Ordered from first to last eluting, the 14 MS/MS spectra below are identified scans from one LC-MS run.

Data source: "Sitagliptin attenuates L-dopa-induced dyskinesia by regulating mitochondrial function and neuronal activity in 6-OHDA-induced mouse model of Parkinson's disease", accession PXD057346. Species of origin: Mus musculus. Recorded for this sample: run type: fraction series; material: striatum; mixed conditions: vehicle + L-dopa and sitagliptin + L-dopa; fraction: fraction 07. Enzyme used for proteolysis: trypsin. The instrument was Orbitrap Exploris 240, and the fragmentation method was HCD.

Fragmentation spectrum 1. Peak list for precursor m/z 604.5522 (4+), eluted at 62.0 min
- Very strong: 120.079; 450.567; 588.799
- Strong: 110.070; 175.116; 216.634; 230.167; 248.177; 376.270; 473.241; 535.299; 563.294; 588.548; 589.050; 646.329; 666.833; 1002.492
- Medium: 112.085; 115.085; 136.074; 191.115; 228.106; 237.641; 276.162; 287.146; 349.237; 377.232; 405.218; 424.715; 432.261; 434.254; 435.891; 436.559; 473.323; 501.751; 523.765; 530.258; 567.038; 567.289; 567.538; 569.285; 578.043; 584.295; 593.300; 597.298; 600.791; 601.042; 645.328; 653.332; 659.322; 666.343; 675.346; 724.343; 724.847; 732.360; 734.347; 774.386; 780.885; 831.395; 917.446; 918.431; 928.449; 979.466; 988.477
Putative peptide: [TMT6plex]-FGEM[Oxidation]QLDFRTPPGFDRTR (0.99)
Calculated monoisotopic mass: 2414.2004 Da | Species: Mus musculus | Neutral mass: 2414.180 Da | Order not fixed by the main ion series: Q5-D7, F8-R9, P12-D15
Assigned peaks: {"112.09": "imm. R-17", "120.08": "imm. F", "175.12": "y1", "216.63": "y3(2+)", "230.17": "intact tag", "276.16": "y2", "349.24": "a1", "377.23": "b1", "405.22": "int(FRT)", "424.72": "y7(2+)", "432.26": "y3", "434.25": "b2", "450.57": "y11(3+)", "473.24": "y8(2+)", "523.77": "y9(2+)", "530.26": "y4-17", "535.30": "a3", "563.29": "b3", "569.29": "y14(3+)", "588.55": "precursor-64(4+)", "588.80": "precursor-64(4+) iso1", "589.05": "precursor-64(4+) iso2", "593.30": "y10-17(2+)", "646.33": "b4-64", "666.34": "y11-18(2+)", "666.83": "y11-17(2+)", "675.35": "y11(2+)", "724.34": "y12-17(2+)", "724.85": "y12-17(2+) iso1", "734.35": "y6-17", "774.39": "b5-64", "780.89": "y13-17(2+)", "831.40": "y7-17", "918.43": "y15-17(2+)", "928.45": "y8-17", "1002.49": "b7-64"}

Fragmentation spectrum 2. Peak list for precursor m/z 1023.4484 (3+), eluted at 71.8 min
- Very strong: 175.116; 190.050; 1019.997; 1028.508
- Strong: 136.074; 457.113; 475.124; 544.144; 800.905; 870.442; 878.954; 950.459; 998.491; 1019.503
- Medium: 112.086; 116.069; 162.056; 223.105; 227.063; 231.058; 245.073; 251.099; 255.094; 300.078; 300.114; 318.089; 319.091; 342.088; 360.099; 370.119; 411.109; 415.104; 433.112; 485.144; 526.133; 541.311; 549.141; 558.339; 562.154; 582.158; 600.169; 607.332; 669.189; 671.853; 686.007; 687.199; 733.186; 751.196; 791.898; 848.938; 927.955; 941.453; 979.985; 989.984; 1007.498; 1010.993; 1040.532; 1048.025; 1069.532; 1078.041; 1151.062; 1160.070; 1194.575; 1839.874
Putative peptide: [Acetyl]-M[Oxidation]EDDDSYVPSDLTAEERQELENIRR (0.99)
Calculated monoisotopic mass: 3067.3677 Da | Neutral mass: 3067.323 Da | Order not fixed by the main ion series: D5-S6, S10-D11, L12-E15, R17-E21, N22-R24
Assigned peaks: {"112.09": "imm. R-17", "136.07": "imm. Y", "162.06": "a1", "175.12": "y1", "190.05": "b1", "223.11": "int(SY-28)", "227.06": "int(ED-18)", "231.06": "int(DD)", "245.07": "int(ED)", "251.10": "int(SY)", "255.09": "b2-64", "300.08": "int(DDS-18)", "300.11": "int(PSD)", "318.09": "int(DDS)", "319.09": "b2", "342.09": "int(EDD-18)", "360.10": "int(EDD)", "370.12": "b3-64", "433.11": "int(DDDS)", "475.12": "int(EDDD)", "485.14": "b4-64", "541.31": "y4-17", "549.14": "b4", "558.34": "y4", "600.17": "b5-64", "607.33": "y9(2+)", "671.85": "y10(2+)", "687.20": "b6-64", "733.19": "b6-18", "751.20": "b6", "870.44": "y14-17(2+)", "878.95": "y14(2+)", "927.96": "y15-17(2+)", "979.99": "y16(2+)", "1019.50": "y17-18(2+)", "1020.00": "y17-17(2+)", "1028.51": "y17(2+)", "1040.53": "y8-17", "1069.53": "y18-17(2+)", "1078.04": "y18(2+)", "1151.06": "y19-17(2+)", "1194.58": "y20-17(2+)"}

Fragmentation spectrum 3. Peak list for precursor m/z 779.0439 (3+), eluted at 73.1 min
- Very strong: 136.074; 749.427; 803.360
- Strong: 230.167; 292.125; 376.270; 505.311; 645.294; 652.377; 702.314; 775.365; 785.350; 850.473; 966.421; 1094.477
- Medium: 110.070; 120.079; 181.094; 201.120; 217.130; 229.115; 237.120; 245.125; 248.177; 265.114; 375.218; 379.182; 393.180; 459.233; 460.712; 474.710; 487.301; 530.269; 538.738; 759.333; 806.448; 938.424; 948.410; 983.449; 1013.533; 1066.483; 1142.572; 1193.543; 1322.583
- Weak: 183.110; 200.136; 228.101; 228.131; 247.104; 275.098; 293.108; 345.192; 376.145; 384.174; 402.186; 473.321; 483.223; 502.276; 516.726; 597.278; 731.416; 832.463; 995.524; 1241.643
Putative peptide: [TMT6plex]-DNADGTYQVEYTPFEK[TMT6plex] (0.99)
Calculated monoisotopic mass: 2334.1422 Da | Species: Mus musculus | Neutral mass: 2334.110 Da | Order not fixed by the main ion series: none
Assigned peaks: {"120.08": "imm. F", "136.07": "imm. Y", "200.14": "int(QV-28)", "201.12": "int(VE-28)", "217.13": "int(PF-28)", "228.13": "int(QV)", "229.12": "int(VE)", "230.17": "intact tag", "237.12": "int(TY-28)", "245.13": "int(PF)", "247.10": "int(TY-18)", "265.11": "int(TY)", "275.10": "int(EY-18)", "292.13": "int(YQ)", "293.11": "int(EY)", "345.19": "b1", "375.22": "y4(2+)", "376.27": "y1", "459.23": "b2", "487.30": "y2-18", "502.28": "a3", "505.31": "y2", "530.27": "b3", "645.29": "b4", "652.38": "y3", "702.31": "b5", "731.42": "y4-18", "749.43": "y4", "775.37": "a6", "785.35": "b6-18", "803.36": "b6", "832.46": "y5-18", "850.47": "y5", "938.42": "a7", "948.41": "b7-18", "966.42": "b7", "995.52": "y6-18", "1013.53": "y6", "1066.48": "a8", "1094.48": "b8", "1142.57": "y7", "1193.54": "b9", "1241.64": "y8", "1322.58": "b10"}

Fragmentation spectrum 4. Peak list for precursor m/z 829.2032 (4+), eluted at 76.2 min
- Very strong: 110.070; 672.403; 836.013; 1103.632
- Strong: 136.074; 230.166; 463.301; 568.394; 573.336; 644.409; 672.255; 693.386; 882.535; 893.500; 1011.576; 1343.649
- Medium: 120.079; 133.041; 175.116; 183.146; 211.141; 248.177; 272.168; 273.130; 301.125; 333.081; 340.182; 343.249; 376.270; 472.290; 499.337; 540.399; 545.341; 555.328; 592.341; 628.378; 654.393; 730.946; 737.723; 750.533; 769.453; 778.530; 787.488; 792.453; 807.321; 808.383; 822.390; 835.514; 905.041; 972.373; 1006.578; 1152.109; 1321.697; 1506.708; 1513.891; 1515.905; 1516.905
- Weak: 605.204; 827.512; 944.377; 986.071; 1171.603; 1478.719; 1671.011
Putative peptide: [TMT6plex]-LETVPLEC[Carbamidomethyl]GDYHPLK[TMT6plex]PITVTESK[TMT6plex] (0.99)
Calculated monoisotopic mass: 3312.8248 Da | Species: Mus musculus | Neutral mass: 3312.784 Da | Order not fixed by the main ion series: G9-D10
Assigned peaks: {"110.07": "imm. H", "133.04": "imm. C(cam)", "136.07": "imm. Y", "183.15": "int(PL-28)", "211.14": "int(PL)", "230.17": "intact tag", "273.13": "int(YH-28)", "301.13": "int(YH)", "333.08": "int(C[Carbamidomethyl]GD)", "340.18": "int(PLE)", "343.25": "b1", "376.27": "y1", "463.30": "y2", "472.29": "b2", "545.34": "a3", "555.33": "b3-18", "568.39": "int(PLK[TMT6plex])", "573.34": "b3", "592.34": "y3", "644.41": "a4", "654.39": "b4-18", "672.26": "int(PLEC[Carbamidomethyl]GD)", "672.40": "b4", "693.39": "y4", "730.95": "y9(2+)", "737.72": "b15(3+)", "769.45": "b5", "778.53": "int(PLK[TMT6plex]PI)", "787.49": "y10(2+)", "792.45": "y5", "822.39": "b12(2+)", "836.01": "y11(2+)", "882.54": "b6", "893.50": "y6", "986.07": "y13(2+)", "1006.58": "y7", "1011.58": "b7", "1103.63": "y8", "1152.11": "y16(2+)", "1171.60": "b8", "1321.70": "y19(2+)", "1343.65": "b10", "1478.72": "a11", "1506.71": "b11", "1671.01": "y11"}

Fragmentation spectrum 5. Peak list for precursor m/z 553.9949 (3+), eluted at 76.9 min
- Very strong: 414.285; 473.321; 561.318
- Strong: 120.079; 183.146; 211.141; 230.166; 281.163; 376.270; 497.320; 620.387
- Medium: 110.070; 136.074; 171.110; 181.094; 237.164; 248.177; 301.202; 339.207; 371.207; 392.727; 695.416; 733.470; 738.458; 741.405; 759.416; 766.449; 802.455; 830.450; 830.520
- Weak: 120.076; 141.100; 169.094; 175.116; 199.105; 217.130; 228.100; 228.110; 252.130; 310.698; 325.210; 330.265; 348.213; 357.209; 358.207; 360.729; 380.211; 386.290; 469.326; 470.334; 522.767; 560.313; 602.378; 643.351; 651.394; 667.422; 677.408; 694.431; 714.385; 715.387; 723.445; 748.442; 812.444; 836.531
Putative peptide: [TMT6plex]-ALM[Oxidation]PTAPIFPK[TMT6plex] (0.99)
Calculated monoisotopic mass: 1658.9835 Da | Species: Mus musculus | Neutral mass: 1658.963 Da | Order not fixed by the main ion series: P4-T5
Assigned peaks: {"120.08": "imm. F", "141.10": "int(AP-28)", "169.09": "int(AP)", "171.11": "int(PT-28)", "181.09": "int(PT-18)", "183.15": "int(PI-28)", "199.11": "int(PT)", "211.14": "int(PI)", "230.17": "intact tag", "237.16": "y2(2+)", "301.20": "b1", "310.70": "y3(2+)", "358.21": "int(PIF)", "376.27": "y1", "386.29": "a2", "414.29": "b2", "473.32": "y2", "497.32": "b3-64", "561.32": "b3", "602.38": "y3-18", "620.39": "y3", "695.42": "b5-64", "733.47": "y4", "741.41": "b5-18", "759.42": "b5", "766.45": "b6-64", "802.46": "a6", "812.44": "b6-18", "830.45": "b6", "830.52": "y5"}

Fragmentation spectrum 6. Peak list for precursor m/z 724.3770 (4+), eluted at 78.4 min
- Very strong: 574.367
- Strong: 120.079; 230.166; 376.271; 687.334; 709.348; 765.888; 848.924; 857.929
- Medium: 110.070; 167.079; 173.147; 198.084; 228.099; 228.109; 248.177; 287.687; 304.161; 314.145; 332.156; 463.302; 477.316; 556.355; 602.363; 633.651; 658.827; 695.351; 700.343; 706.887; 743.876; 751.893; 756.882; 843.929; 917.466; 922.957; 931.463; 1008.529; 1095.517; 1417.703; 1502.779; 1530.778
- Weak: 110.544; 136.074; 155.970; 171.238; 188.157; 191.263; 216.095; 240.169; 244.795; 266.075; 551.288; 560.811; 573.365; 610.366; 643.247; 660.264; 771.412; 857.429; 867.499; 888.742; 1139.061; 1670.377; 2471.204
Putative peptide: [TMT6plex]-ALEEGSRESGATIPSFMNTIPTK[TMT6plex] (0.90)
Calculated monoisotopic mass: 2893.5261 Da | Species: Mus musculus | Neutral mass: 2893.479 Da | Order not fixed by the main ion series: A1-E8, S9-A11, P14-S15, M17-I20
Assigned peaks: {"120.08": "imm. F", "198.08": "int(NT-18)", "216.10": "int(NT)", "230.17": "intact tag", "287.69": "y3(2+)", "314.15": "int(PSF-18)", "332.16": "int(PSF)", "376.27": "y1", "477.32": "y2", "551.29": "b8(2+)", "556.36": "y3-18", "574.37": "y3", "658.83": "b11(2+)", "700.34": "b12-18(2+)", "709.35": "b12(2+)", "756.88": "b13-18(2+)", "765.89": "b13(2+)", "848.92": "b15-18(2+)", "857.93": "b15(2+)", "922.96": "b16-17(2+)", "931.46": "b16(2+)", "1095.52": "b19-18(2+)", "1417.70": "b12", "1502.78": "a13", "1530.78": "b13"}

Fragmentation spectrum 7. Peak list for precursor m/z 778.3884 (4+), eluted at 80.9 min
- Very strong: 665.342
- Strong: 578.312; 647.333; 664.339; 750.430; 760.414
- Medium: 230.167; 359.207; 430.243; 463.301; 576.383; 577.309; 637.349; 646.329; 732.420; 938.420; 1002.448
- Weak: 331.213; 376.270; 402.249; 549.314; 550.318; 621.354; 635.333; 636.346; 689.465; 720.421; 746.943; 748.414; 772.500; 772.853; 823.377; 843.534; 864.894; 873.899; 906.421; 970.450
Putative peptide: [TMT6plex]-VTYM[Oxidation]EEERNFTTEQVTAM[Oxidation]LLSK[TMT6plex] (0.90)
Calculated monoisotopic mass: 3109.5717 Da | Species: Mus musculus | Neutral mass: 3109.524 Da | Order not fixed by the main ion series: V1-F10, V15-M18
Assigned peaks: {"230.17": "intact tag", "376.27": "y1", "463.30": "y2", "576.38": "y3", "689.47": "y4", "772.50": "y5-64", "772.85": "b10(2+)", "823.38": "b11(2+)", "843.53": "y6-64", "864.89": "b12-18(2+)", "873.90": "b12(2+)", "938.42": "b13(2+)", "1002.45": "b14(2+)"}

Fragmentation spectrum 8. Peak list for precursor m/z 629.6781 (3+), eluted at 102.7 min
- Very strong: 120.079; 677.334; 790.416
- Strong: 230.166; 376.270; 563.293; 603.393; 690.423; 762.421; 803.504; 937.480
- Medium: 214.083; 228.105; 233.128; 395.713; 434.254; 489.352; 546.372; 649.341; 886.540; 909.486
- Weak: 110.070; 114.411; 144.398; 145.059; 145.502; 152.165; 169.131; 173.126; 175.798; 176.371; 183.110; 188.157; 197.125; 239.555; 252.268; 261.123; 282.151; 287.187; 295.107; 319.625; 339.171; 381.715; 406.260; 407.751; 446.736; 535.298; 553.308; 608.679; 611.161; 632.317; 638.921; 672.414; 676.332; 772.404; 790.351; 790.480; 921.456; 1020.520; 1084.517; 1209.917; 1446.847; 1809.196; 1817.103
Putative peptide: [TMT6plex]-GFENLFM[Oxidation]LSGGLK[TMT6plex] (0.99)
Calculated monoisotopic mass: 1886.0378 Da | Species: Mus musculus | Neutral mass: 1886.012 Da | Order not fixed by the main ion series: none
Assigned peaks: {"120.08": "imm. F", "145.06": "int(SG)", "230.17": "intact tag", "233.13": "int(M[Oxidation]L-28)", "261.12": "int(M[Oxidation]L)", "287.19": "b1", "295.11": "int(FM[Oxidation])", "376.27": "y1", "406.26": "a2", "434.25": "b2", "489.35": "y2", "535.30": "a3", "546.37": "y3", "563.29": "b3", "603.39": "y4", "649.34": "a4", "672.41": "y5-18", "677.33": "b4", "690.42": "y5", "762.42": "a5", "772.40": "b5-18", "790.42": "b5", "803.50": "y6", "886.54": "y7-64", "909.49": "a6", "937.48": "b6", "1020.52": "b7-64", "1084.52": "b7"}

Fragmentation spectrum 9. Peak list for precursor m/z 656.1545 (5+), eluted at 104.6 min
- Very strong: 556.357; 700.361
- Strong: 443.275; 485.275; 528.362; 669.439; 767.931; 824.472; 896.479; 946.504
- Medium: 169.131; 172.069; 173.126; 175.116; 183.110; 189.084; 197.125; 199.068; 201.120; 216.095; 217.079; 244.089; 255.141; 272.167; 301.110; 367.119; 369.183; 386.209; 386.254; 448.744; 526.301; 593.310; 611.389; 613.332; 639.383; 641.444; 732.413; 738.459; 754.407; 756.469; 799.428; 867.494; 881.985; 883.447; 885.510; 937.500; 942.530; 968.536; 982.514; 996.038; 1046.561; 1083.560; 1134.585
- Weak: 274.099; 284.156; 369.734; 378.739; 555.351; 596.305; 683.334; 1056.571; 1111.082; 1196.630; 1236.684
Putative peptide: [TMT6plex]-GVGIISEGNETVEDIAARLNIPVSQVNPR (0.99)
Calculated monoisotopic mass: 3275.7677 Da | Neutral mass: 3275.736 Da | Order not fixed by the main ion series: G1-V2, A17-R18, L19-N20
Assigned peaks: {"169.13": "int(PV-28)", "172.07": "int(GN)", "173.13": "int(IS-28)", "175.12": "y1", "183.11": "int(IS-18)", "189.08": "int(SE-28)", "197.13": "int(PV)", "199.07": "int(SE-18)", "201.12": "int(IS)", "216.10": "int(SQ)", "217.08": "int(SE)", "244.09": "int(NE)", "255.14": "y2-17", "272.17": "y2", "274.10": "int(SEG)", "284.16": "int(PVS)", "301.11": "int(EGN)", "369.18": "y3-17", "386.21": "y3", "386.25": "b2", "443.28": "b3", "448.74": "y8(2+)", "485.28": "y4", "528.36": "a4", "556.36": "b4", "596.31": "y5-17", "613.33": "y5", "641.44": "a5", "669.44": "b5", "683.33": "y6-17", "700.36": "y6", "732.41": "y13(2+)", "738.46": "b6-18", "756.47": "b6", "767.93": "y14(2+)", "799.43": "y7", "824.47": "y15(2+)", "867.49": "b7-18", "881.99": "y16(2+)", "885.51": "b7", "896.48": "y8", "937.50": "y17-18(2+)", "942.53": "b8", "946.50": "y17(2+)", "996.04": "y18(2+)", "1046.56": "y19(2+)", "1056.57": "b9", "1111.08": "y20(2+)", "1134.59": "b20(2+)", "1236.68": "y11"}

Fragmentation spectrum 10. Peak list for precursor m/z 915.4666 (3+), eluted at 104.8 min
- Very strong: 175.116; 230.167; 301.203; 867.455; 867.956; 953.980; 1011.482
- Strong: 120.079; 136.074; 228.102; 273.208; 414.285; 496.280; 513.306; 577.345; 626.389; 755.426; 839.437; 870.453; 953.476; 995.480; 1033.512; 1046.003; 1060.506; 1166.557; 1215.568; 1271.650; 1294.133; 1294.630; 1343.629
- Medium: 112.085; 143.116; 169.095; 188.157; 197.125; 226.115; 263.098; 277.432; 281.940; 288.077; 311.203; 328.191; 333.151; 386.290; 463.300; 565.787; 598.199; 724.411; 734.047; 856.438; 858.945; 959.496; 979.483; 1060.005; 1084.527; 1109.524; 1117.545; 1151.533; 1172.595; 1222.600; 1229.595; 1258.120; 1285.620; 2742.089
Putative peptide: [TMT6plex]-AIYFDGDFGQIVRYDEIPAGLR (0.99)
Calculated monoisotopic mass: 2743.4173 Da | Species: Mus musculus | Neutral mass: 2743.378 Da | Order not fixed by the main ion series: G6-D7, F8-G9, I11-R13, P18-L21
Assigned peaks: {"112.09": "imm. R-17", "120.08": "imm. F", "136.07": "imm. Y", "169.10": "int(PA)", "175.12": "y1", "226.12": "int(PAG)", "230.17": "intact tag", "263.10": "int(FD)", "273.21": "a1", "288.08": "int(DGD)", "301.20": "b1", "328.19": "y3-17", "333.15": "int(FGQ)", "386.29": "a2", "414.29": "b2", "496.28": "y5-17", "513.31": "y5", "577.35": "b3", "626.39": "y6", "724.41": "b4", "755.43": "y7", "839.44": "b5", "856.44": "b13(2+)", "858.95": "y15-17(2+)", "867.46": "y15(2+)", "867.96": "y15(2+) iso1", "870.45": "y8", "953.48": "y17(2+)", "953.98": "y17(2+) iso1", "995.48": "b15(2+)", "1011.48": "b7", "1033.51": "y9", "1060.01": "b16(2+)", "1060.51": "b16(2+) iso1", "1084.53": "y19(2+)", "1172.60": "y10-17", "1215.57": "b9", "1222.60": "y21(2+)", "1271.65": "y11-17", "1343.63": "b10"}

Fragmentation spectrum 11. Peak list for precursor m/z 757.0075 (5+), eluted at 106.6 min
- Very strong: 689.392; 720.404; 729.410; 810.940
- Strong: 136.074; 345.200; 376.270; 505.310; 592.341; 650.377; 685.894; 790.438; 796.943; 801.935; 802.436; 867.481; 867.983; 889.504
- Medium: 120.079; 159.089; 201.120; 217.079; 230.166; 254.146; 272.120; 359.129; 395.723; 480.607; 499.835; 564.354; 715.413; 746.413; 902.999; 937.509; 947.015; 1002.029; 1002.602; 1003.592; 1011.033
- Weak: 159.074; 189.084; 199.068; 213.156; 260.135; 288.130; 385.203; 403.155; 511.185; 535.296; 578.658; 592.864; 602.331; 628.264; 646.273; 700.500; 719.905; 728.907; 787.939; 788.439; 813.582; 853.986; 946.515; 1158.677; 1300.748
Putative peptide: [TMT6plex]-K[TMT6plex]ILGQEGDASYLASEISTWDGVIVTPSEK[TMT6plex] (0.99)
Calculated monoisotopic mass: 3780.0442 Da | Species: Mus musculus | Neutral mass: 3780.001 Da | Order not fixed by the main ion series: K1-I2, G4-Q5, I16-D20, G21-I23
Assigned peaks: {"136.07": "imm. Y", "159.07": "int(AS)", "159.09": "imm. W", "189.08": "int(ST)", "199.07": "int(SE-18)", "201.12": "int(IS)", "213.16": "int(VI)", "217.08": "int(SE)", "230.17": "intact tag", "260.14": "int(TW-28)", "272.12": "int(DGV)", "288.13": "int(TW)", "345.20": "y4(2+)", "359.13": "int(WDG)", "376.27": "y1", "385.20": "int(DGVI)", "395.72": "y5(2+)", "403.16": "int(TWD)", "499.84": "b5(2+)", "505.31": "y2", "564.35": "b6(2+)", "592.34": "y3", "592.86": "b7(2+)", "650.38": "b8(2+)", "685.89": "b9(2+)", "689.39": "y4", "700.50": "b2", "720.40": "b10-18(2+)", "729.41": "b10(2+)", "790.44": "y5", "801.94": "b11-18(2+)", "802.44": "b11-18(2+) iso1", "810.94": "b11(2+)", "813.58": "b3", "867.48": "b12(2+)", "867.98": "b12(2+) iso1", "889.50": "y6", "903.00": "b13(2+)", "937.51": "b14-18(2+)", "946.52": "b14(2+)", "947.02": "b14(2+) iso1", "1002.03": "b15-18(2+)", "1011.03": "b15(2+)", "1158.68": "y9"}

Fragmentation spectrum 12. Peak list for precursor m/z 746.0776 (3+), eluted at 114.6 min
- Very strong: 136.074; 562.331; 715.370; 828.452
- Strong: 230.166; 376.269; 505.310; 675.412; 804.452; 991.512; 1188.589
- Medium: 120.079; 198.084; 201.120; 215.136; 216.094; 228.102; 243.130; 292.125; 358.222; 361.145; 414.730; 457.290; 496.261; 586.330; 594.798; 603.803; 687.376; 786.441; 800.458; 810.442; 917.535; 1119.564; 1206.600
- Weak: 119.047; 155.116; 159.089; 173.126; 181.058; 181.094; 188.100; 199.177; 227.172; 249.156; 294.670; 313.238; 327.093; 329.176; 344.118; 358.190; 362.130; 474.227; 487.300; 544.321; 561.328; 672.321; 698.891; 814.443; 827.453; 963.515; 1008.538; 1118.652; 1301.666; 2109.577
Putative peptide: [TMT6plex]-QVEELYQSLLELGEK[TMT6plex] (0.99)
Calculated monoisotopic mass: 2235.2404 Da | Species: Mus musculus | Neutral mass: 2235.211 Da | Order not fixed by the main ion series: none
Assigned peaks: {"136.07": "imm. Y", "173.13": "int(SL-28)", "188.10": "int(QS-28)", "198.08": "int(QS-18)", "199.18": "int(LL-28)", "201.12": "int(SL)", "215.14": "int(EL-28)", "216.09": "int(QS)", "227.17": "int(LL)", "230.17": "intact tag", "243.13": "int(EL)", "292.13": "int(YQ)", "329.18": "int(QSL)", "358.22": "b1", "376.27": "y1", "457.29": "b2", "487.30": "y2-18", "505.31": "y2", "544.32": "y3-18", "562.33": "y3", "586.33": "b3", "675.41": "y4", "687.38": "a4", "715.37": "b4", "786.44": "y5-18", "800.46": "a5", "804.45": "y5", "810.44": "b5-18", "828.45": "b5", "917.54": "y6", "963.52": "a6", "991.51": "b6", "1119.56": "b7", "1188.59": "b8-18", "1206.60": "b8", "1301.67": "b9-18"}

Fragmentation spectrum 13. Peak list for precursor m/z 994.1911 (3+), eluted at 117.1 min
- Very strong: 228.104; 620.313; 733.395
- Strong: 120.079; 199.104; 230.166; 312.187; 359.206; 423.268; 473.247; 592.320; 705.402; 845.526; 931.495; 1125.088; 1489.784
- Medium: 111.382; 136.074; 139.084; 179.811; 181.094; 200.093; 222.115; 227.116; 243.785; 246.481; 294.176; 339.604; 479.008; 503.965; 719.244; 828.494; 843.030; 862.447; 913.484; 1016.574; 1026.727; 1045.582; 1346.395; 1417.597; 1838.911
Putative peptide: [TMT6plex]-ENFIPTIVNFSAEEISDAIREK[TMT6plex] (0.90)
Calculated monoisotopic mass: 2979.5959 Da | Species: Mus musculus | Neutral mass: 2979.551 Da | Order not fixed by the main ion series: P5-T6, I7-N9, F10-S11, A12-D17, A18-K22
Assigned peaks: {"120.08": "imm. F", "181.09": "int(PT-18)", "199.10": "int(PT)", "230.17": "intact tag", "294.18": "int(IPT-18)", "312.19": "int(IPT)", "359.21": "b1", "423.27": "y5(2+)", "473.25": "b2", "592.32": "a3", "620.31": "b3", "705.40": "a4", "733.40": "b4", "828.49": "y5-17", "845.53": "y5", "862.45": "y13(2+)", "913.48": "b6-18", "931.50": "b6", "1489.78": "y11"}

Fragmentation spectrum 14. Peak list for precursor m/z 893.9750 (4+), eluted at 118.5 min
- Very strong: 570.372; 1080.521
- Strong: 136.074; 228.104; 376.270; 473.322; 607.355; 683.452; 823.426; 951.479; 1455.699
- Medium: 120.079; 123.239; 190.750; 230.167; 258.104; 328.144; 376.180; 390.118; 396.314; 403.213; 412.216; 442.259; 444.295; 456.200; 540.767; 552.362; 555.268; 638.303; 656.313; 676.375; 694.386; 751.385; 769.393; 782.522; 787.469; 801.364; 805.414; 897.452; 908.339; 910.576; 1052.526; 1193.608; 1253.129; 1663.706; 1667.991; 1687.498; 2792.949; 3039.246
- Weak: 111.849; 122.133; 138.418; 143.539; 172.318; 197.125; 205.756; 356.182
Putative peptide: [TMT6plex]-TIYSEQEIFDIYYPTEQVTIQVLPPK[TMT6plex] (0.99)
Calculated monoisotopic mass: 3571.9107 Da | Species: Mus musculus | Neutral mass: 3571.871 Da | Order not fixed by the main ion series: T1-I2, F9-D10, I11-I20
Assigned peaks: {"120.08": "imm. F", "136.07": "imm. Y", "230.17": "intact tag", "258.10": "int(EQ)", "328.14": "int(PTE)", "376.18": "int(IFD)", "376.27": "y1", "442.26": "int(QVTI)", "444.30": "b2", "456.20": "int(PTEQ)", "473.32": "y2", "552.36": "y3-18", "555.27": "int(PTEQV)", "570.37": "y3", "607.36": "b3", "656.31": "int(PTEQVT)", "676.38": "b4-18", "683.45": "y4", "694.39": "b4", "782.52": "y5", "805.41": "b5-18", "823.43": "b5", "910.58": "y6", "951.48": "b6", "1052.53": "a7", "1080.52": "b7", "1193.61": "b8", "1455.70": "b10"}